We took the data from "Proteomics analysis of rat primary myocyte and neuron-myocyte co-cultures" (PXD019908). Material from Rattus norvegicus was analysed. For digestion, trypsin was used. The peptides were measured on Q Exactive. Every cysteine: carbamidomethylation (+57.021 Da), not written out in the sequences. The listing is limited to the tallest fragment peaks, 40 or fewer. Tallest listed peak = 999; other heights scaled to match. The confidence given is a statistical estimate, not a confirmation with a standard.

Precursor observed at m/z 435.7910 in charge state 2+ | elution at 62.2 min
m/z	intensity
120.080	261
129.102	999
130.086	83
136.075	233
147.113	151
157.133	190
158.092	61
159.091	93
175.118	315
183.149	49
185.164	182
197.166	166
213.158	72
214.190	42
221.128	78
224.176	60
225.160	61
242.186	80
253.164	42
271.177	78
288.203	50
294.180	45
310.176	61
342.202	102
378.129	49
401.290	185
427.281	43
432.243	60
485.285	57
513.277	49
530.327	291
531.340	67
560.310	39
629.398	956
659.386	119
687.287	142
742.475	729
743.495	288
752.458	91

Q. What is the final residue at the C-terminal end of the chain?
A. Arginine [R].

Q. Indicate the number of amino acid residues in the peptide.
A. The peptide has 7 residues.

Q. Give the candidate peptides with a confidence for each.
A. {"KLVELLR": 0.98}

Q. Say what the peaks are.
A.
  629.398 y5
  742.475 y6
  175.118 y1
  530.327 y4
  401.290 y3
  185.164 int LV-CO
  342.202 int LVE
  242.186 b2
  271.177 y2-NH3
  213.158 int LV
  158.092 y1-NH3
  225.160 b2-NH3
  224.176 b2-H2O
  288.203 y2
  427.281 precursor-NH3^2
  214.190 a2

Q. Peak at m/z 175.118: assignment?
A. That peak, m/z 175.118, is y1: the last residue (R), charge 1+.

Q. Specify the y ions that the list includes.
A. y1, y2, y3, y4, y5 and y6.

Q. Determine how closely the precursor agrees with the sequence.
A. Since the calculated m/z is 435.7922, the error works out to -2.7 ppm.